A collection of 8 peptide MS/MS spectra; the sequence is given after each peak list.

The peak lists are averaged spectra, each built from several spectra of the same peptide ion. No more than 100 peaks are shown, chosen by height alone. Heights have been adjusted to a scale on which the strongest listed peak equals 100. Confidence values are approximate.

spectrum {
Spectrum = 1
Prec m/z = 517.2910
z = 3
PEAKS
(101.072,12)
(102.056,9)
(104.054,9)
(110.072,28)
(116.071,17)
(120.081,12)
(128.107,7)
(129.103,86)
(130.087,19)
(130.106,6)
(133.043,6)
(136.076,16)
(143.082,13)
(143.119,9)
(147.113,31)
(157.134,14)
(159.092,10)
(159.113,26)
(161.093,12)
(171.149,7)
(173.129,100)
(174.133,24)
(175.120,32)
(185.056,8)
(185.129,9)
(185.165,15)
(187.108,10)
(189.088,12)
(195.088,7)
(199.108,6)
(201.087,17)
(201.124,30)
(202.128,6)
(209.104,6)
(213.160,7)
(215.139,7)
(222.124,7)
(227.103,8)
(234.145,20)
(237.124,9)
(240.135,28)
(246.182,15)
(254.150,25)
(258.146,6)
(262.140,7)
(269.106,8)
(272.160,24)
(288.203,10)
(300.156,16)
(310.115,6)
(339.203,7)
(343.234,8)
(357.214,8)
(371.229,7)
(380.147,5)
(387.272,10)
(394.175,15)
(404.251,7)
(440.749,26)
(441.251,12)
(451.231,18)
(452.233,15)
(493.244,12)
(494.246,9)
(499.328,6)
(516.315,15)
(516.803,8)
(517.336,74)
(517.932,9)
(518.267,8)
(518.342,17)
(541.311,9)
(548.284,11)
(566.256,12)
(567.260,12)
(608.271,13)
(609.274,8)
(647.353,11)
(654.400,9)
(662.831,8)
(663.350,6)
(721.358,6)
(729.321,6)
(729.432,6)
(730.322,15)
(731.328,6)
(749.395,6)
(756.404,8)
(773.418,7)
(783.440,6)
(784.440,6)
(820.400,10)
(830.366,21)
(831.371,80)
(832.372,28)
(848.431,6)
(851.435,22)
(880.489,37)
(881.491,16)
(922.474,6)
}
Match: EKVAEIPELHAVSK
Reliability: firm
Theoretical neutral mass: 1548.8512 Da; Share of listed intensity explained: 28%; Residues whose order the peaks leave open: E1-K2, A4-I6, A11-V12
Labelled peaks: 147.113 (y1), 234.145 (y2), 404.251 (y4), 541.311 (y5), 654.400 (y6), 783.440 (y7), 880.489 (y8), 440.749 (y8++), 258.146 (b2), 357.214 (b3), 129.103 (y1-H2O), 130.087 (y1-NH3), 240.135 (b2-H2O), 339.203 (b3-H2O), 102.056 (a1), 300.156 (int. VAE), 451.231 (int. ELHA), 548.284 (int. PELHA), 647.353 (int. PELHAV), 110.072 (Imm-H), 130.106 (y1-H2O 13C), 441.251 (y8++ 13C), 784.440 (y7 13C), 881.491 (y8 13C)

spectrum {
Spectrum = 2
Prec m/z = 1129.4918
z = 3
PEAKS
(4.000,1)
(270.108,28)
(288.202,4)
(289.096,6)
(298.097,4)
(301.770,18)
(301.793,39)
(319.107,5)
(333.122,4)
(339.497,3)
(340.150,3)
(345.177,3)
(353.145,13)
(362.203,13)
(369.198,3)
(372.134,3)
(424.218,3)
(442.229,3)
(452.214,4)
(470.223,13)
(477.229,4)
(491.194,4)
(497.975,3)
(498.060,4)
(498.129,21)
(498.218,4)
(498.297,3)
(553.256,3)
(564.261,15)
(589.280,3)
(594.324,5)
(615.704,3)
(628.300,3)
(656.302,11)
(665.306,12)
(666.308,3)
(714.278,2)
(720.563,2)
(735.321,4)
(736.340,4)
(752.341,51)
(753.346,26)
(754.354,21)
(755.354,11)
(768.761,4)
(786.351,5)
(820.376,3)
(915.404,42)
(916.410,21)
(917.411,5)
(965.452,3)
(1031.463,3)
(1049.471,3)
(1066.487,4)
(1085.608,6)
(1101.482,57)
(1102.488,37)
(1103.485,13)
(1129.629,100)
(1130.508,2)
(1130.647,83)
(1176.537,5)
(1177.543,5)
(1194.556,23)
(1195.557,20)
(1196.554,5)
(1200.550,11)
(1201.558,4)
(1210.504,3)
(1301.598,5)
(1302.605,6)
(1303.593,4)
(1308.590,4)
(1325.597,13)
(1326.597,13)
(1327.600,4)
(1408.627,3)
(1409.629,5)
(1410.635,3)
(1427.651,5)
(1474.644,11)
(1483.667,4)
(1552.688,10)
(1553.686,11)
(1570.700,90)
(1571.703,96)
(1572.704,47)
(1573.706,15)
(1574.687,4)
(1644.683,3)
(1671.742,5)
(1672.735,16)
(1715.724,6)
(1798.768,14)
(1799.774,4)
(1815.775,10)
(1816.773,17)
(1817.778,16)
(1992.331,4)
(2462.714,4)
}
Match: ELTLHC(cam)PN(deam)TGAMTGC(cam)ATPGDTVWYSTSDNTK
Reliability: firm
Theoretical neutral mass: 3385.4537 Da; Share of listed intensity explained: 60%; Residues whose order the peaks leave open: E1-H5, C6-C15, P18-D20, N29-K31
Labelled peaks: 362.203 (y3), 477.229 (y4), 564.261 (y5), 665.306 (y6), 752.341 (y7), 915.404 (y8), 1101.482 (y9), 1200.550 (y10), 1301.598 (y11), 1570.700 (y14), 1671.742 (y15), 594.324 (b5), 1644.683 (b15), 1715.724 (b16), 1816.773 (b17), 345.177 (y3-NH3), 735.321 (y7-NH3), 1552.688 (y14-H2O), 1553.686 (y14-NH3), 736.340 (b6-H2O), 1049.471 (b9-H2O), 1409.629 (b13-H2O), 1798.768 (b17-H2O), 270.108 (int. PGD), 289.096 (int. GC(cam)A), 298.097 (int. HC(cam)), 319.107 (int. TGC(cam)), 333.122 (int. C(cam)AT), 470.223 (int. PGDTV), 656.302 (int. PGDTVW), 666.308 (y6 13C), 753.346 (y7 13C), 754.354 (y7 13C2), 755.354 (y7 13C3), 916.410 (y8 13C), 917.411 (y8 13C2), 1102.488 (y9 13C), 1103.485 (y9 13C2), 1201.558 (y10 13C), 1302.605 (y11 13C), 1303.593 (y11 13C2), 1410.635 (b13-H2O 13C), 1571.703 (y14 13C), 1572.704 (y14 13C2), 1573.706 (y14 13C3), 1799.774 (b17-H2O 13C), 1817.778 (b17 13C)

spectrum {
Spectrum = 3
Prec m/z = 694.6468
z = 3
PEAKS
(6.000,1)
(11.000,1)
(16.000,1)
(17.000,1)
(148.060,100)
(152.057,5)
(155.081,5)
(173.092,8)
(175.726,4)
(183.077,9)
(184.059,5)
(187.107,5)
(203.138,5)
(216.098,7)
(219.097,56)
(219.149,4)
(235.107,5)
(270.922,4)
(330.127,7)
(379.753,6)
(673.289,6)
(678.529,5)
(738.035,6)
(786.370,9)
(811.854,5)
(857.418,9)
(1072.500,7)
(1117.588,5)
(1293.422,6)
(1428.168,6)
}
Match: EGRSQDLASQAEESFVEAE
Reliability: good
Theoretical neutral mass: 2080.9185 Da; Share of listed intensity explained: 69%; Residues whose order the peaks leave open: E1-D6, S9-Q10, A11-E17
Labelled peaks: 148.060 (y1), 219.097 (y2), 673.289 (b6), 786.370 (b7), 857.418 (b8), 1072.500 (b10), 330.127 (y3-H2O), 216.098 (int. SQ), 235.107 (int. SF)

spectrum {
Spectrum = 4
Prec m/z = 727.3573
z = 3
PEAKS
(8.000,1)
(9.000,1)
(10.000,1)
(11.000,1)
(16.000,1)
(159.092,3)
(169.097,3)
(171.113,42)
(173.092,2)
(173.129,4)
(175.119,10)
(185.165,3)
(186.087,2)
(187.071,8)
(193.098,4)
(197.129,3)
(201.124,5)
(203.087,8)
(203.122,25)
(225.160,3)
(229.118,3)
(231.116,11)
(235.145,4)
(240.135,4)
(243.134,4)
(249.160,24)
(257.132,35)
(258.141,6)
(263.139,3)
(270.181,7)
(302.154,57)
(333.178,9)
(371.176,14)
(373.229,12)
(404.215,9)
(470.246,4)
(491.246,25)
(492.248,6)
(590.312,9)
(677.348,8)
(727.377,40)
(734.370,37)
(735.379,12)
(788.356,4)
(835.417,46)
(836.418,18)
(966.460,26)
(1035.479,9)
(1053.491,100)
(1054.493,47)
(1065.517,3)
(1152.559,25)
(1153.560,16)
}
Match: ELAGN(deam)PKVAM(ox)VSMTGSVSAGEK
Reliability: firm
Theoretical neutral mass: 2179.0501 Da; Share of listed intensity explained: 61%; Residues whose order the peaks leave open: E1-L2, A3-M10, G20-K22
Labelled peaks: 333.178 (y3), 404.215 (y4), 491.246 (y5), 590.312 (y6), 677.348 (y7), 734.370 (y8), 835.417 (y9), 966.460 (y10), 1053.491 (y11), 1152.559 (y12), 243.134 (b2), 258.141 (y2-H2O), 1035.479 (y11-H2O), 171.113 (int. VA), 187.071 (int. GE), 492.248 (y5 13C), 735.379 (y8 13C), 836.418 (y9 13C), 1054.493 (y11 13C), 1153.560 (y12 13C)

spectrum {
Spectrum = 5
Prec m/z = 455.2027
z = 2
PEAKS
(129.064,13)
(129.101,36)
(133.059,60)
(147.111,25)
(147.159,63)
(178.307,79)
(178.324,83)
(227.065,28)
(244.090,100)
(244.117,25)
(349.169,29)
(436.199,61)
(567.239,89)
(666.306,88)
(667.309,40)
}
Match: DQVMSSDK
Reliability: firm
Theoretical neutral mass: 908.3909 Da; Share of listed intensity explained: 61%; Residues whose order the peaks leave open: D1-Q2, S6-D7
Labelled peaks: 147.111 (y1), 349.169 (y3), 436.199 (y4), 567.239 (y5), 666.306 (y6), 244.090 (b2), 129.101 (y1-H2O), 227.065 (b2-NH3), 667.309 (y6 13C)

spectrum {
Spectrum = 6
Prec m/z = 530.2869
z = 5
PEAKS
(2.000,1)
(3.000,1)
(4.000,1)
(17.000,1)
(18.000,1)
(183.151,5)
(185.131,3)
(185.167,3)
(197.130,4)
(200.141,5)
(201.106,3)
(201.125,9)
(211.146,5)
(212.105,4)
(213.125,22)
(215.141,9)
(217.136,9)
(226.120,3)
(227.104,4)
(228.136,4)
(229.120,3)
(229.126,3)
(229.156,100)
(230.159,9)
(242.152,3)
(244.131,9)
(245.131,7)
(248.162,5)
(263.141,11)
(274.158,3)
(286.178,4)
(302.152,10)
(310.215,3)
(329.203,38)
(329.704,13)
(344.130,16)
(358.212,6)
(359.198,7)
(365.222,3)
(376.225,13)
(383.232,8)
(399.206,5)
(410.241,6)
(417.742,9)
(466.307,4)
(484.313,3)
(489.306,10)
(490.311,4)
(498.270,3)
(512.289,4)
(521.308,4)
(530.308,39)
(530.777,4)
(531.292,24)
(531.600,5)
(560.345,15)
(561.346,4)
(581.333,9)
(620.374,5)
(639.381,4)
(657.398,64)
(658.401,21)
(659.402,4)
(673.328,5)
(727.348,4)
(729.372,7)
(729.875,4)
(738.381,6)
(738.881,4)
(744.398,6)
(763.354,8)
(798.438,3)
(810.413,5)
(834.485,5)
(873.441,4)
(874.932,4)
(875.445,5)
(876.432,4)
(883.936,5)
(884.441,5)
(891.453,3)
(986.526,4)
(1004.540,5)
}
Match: E(pyro)LKLDYELKPM(ox)DFSGIIPALQTK
Reliability: good
Theoretical neutral mass: 2646.3979 Da; Share of listed intensity explained: 34%; Residues whose order the peaks leave open: E1-L4, K9-I17, T22-K23
Labelled peaks: 248.162 (y2), 376.225 (y3), 489.306 (y4), 560.345 (y5), 657.398 (y6), 329.203 (y6++), 466.307 (b4), 581.333 (b5), 744.398 (b6), 873.441 (b7), 986.526 (b8), 358.212 (y3-H2O), 359.198 (y3-NH3), 639.381 (y6-H2O), 197.130 (a2), 410.241 (int. PALQ), 329.704 (y6++ 13C), 490.311 (y4 13C), 561.346 (y5 13C), 658.401 (y6 13C), 659.402 (y6 13C2)

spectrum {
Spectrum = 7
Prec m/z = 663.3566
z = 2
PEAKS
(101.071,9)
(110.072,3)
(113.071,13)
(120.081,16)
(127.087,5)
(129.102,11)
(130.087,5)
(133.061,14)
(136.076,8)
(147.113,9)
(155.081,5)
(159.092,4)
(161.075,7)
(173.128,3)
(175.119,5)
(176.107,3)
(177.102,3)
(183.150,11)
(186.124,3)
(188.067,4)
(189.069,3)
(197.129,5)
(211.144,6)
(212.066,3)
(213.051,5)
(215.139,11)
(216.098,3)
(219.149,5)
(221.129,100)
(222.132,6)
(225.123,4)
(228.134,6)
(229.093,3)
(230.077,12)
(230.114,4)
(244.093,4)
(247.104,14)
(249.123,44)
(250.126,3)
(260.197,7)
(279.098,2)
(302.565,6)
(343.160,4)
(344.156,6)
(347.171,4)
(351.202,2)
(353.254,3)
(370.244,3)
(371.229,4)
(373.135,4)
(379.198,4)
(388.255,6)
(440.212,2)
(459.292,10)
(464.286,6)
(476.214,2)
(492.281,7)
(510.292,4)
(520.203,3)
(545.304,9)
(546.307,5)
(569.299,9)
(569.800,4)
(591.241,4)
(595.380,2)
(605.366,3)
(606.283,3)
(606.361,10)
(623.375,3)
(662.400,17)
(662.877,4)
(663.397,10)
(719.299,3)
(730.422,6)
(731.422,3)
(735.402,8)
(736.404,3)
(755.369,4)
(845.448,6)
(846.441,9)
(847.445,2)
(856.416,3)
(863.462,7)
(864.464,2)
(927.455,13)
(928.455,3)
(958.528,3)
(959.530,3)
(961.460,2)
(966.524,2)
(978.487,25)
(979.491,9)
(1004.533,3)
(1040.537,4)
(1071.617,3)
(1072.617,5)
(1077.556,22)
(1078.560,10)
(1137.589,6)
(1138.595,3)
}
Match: EIGPLINTQINN
Reliability: good
Theoretical neutral mass: 1324.6987 Da; Share of listed intensity explained: 13%; Residues whose order the peaks leave open: E1-L5, N7-Q9
Labelled peaks: 133.061 (y1), 247.104 (y2), 510.292 (b5), 623.375 (b6), 966.524 (b9), 229.093 (y2-H2O), 230.077 (y2-NH3), 343.160 (y3-NH3), 225.123 (b2-H2O), 379.198 (b4-H2O), 492.281 (b5-H2O), 605.366 (b6-H2O), 215.139 (a2), 595.380 (a6), 101.071 (Imm-Q)

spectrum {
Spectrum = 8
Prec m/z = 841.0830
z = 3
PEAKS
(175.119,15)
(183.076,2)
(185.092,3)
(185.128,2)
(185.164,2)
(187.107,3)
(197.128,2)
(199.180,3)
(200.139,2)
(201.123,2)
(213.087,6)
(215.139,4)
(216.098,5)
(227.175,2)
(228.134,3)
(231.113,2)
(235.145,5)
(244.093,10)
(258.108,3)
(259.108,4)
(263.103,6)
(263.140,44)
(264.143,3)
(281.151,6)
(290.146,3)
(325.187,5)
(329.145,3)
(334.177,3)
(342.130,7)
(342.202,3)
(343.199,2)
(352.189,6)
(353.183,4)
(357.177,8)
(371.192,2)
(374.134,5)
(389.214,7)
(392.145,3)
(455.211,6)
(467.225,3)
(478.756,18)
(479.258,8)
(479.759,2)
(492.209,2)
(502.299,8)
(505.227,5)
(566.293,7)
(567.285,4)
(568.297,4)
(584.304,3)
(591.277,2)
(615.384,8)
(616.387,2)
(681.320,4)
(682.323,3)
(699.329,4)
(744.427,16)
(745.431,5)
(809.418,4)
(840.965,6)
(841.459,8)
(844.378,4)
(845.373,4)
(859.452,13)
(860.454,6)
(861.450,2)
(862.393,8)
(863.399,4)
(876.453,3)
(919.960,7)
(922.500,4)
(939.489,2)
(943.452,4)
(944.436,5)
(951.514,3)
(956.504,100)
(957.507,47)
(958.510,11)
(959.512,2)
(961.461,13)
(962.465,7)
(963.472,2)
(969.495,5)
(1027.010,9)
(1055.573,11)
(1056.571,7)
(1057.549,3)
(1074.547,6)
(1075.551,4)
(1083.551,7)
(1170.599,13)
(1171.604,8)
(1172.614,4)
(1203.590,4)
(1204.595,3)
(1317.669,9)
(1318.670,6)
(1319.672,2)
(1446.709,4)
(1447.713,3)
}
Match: EAGIN(deam)VDYVLEFDVPDELIVDR
Reliability: firm
Theoretical neutral mass: 2520.2272 Da; Share of listed intensity explained: 69%; Residues whose order the peaks leave open: E1-G3, N5-L10
Labelled peaks: 175.119 (y1), 290.146 (y2), 389.214 (y3), 502.299 (y4), 615.384 (y5), 744.427 (y6), 859.452 (y7), 956.504 (y8), 478.756 (y8++), 1055.573 (y9), 1170.599 (y10), 1317.669 (y11), 1446.709 (y12), 258.108 (b3), 371.192 (b4), 183.076 (b2-H2O), 353.183 (b4-H2O), 845.373 (b8-H2O), 944.436 (b9-H2O), 343.199 (a4), 185.092 (int. PD-CO), 197.128 (int. VP), 199.180 (int. LI-CO), 213.087 (int. PD), 227.175 (int. LI), 235.145 (int. YV-CO), 263.103 (int. FD), 263.140 (int. YV), 342.130 (int. PDE), 342.202 (int. VLE), 357.177 (int. AGIN(deam)), 374.134 (int. EFD-H2O), 392.145 (int. EFD), 455.211 (int. PDEL), 505.227 (int. LEFD), 568.297 (int. PDELI), 264.143 (int. YV 13C), 479.258 (y8++ 13C), 479.759 (y8++ 13C2), 616.387 (y5 13C), 745.431 (y6 13C), 860.454 (y7 13C), 861.450 (y7 13C2), 957.507 (y8 13C), 958.510 (y8 13C2), 959.512 (y8 13C3), 1056.571 (y9 13C), 1171.604 (y10 13C), 1172.614 (y10 13C2), 1318.670 (y11 13C), 1319.672 (y11 13C2), 1447.713 (y12 13C)

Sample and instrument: The sample comes from Escherichia coli. MS/MS fragmentation: HCD.